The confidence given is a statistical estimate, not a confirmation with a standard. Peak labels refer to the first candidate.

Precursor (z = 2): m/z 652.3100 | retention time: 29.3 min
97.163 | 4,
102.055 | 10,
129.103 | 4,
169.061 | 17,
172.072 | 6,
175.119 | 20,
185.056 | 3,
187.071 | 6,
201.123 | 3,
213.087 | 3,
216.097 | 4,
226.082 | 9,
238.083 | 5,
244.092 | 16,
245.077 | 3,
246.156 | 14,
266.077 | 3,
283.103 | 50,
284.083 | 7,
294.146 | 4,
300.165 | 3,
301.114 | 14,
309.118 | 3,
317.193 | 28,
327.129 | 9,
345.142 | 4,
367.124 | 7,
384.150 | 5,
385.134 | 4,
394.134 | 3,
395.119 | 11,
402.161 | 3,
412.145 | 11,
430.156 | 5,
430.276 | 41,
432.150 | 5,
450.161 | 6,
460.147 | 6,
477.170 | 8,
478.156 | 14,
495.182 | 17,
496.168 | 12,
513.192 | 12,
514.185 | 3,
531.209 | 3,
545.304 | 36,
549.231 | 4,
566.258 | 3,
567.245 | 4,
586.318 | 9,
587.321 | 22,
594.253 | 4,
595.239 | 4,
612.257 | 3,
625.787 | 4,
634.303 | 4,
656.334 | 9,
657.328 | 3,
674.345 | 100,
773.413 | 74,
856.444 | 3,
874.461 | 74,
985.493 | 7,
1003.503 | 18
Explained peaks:
674.345 → y6
874.461 → y8
773.413 → y7
283.103 → b3-H2O
430.276 → y4
545.304 → y5
317.193 → y3
175.119 → y1
1003.503 → y9
169.061 → b2-H2O
244.092 → int NE
301.114 → b3
246.156 → y2
513.192 → b5-H2O
412.145 → b4-H2O
102.055 → a1
226.082 → int NE-H2O
656.334 → y6-H2O
327.129 → int NET-H2O
985.493 → y9-H2O
187.071 → b2
172.072 → int GN
430.156 → b4
345.142 → int NET
216.097 → int NE-CO
856.444 → y8-H2O
402.161 → a4
612.257 → b6-H2O
300.165 → y3-NH3
245.077 → int ED
201.123 → int TV
Match: EGNETVEDIAAR (near certain)
Modifications: none
Formula: C52H86N16O23
Theoretical neutral mass: 1302.6052 Da
Precursor mass error: +0.2 ppm
Bond coverage: 10 of 11
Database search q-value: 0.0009
Observed mass: 1302.605 Da

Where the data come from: This one is from Homo sapiens. Experimental condition: material: EBV-transformed B cell line, HLA-DQ peptidome. The peptides under study were measured in the absence of a protease digestion step. The measurements used Q Exactive as the mass spectrometer and HCD for fragmentation.